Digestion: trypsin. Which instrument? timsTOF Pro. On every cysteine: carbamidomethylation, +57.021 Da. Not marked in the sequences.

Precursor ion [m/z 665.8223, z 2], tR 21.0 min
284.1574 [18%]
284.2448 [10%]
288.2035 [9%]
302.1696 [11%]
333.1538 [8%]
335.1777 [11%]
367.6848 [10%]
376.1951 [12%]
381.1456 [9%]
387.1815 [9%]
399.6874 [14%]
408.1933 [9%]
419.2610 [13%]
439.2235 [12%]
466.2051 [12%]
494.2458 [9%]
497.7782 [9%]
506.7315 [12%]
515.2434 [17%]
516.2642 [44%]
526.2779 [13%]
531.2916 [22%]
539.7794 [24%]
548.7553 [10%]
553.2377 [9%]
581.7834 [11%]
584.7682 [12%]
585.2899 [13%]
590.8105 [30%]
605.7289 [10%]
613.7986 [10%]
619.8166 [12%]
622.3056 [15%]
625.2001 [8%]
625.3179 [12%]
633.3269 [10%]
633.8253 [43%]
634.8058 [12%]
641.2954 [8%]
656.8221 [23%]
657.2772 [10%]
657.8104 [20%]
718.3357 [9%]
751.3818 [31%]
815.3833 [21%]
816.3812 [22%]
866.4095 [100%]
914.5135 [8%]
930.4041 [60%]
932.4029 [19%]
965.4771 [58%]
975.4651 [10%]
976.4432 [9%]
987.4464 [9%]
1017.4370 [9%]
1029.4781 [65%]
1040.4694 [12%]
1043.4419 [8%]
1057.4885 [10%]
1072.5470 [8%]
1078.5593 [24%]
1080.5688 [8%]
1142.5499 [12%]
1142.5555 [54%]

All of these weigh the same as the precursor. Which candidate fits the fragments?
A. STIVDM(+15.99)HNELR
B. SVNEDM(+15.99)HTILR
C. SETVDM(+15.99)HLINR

STIVDM(+15.99)HNELR, listed as A.

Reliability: firm
Peak annotations:
- y2, 288.2035
- y4, 531.2916
- y6, 815.3833
- y6²⁺, 408.1933
- y7, 930.4041
- y8, 1029.4781
- y8²⁺, 515.2434
- y9, 1142.5555
- y10²⁺, 622.3056
- b3, 302.1696
- b5, 516.2642
- b9, 1043.4419
- y6-CH4SO, 751.3818
- y6-CH4SO²⁺, 376.1951
- y7-CH4SO, 866.4095
- y8-CH4SO, 965.4771
- y8-NH3²⁺, 506.7315
- y9-CH4SO, 1078.5593
- y10-NH3²⁺, 613.7986
- b3-H2O, 284.1574
- p-CH4SO²⁺, 633.8253
- p-H2O²⁺, 656.8221
- y6 13C, 816.3812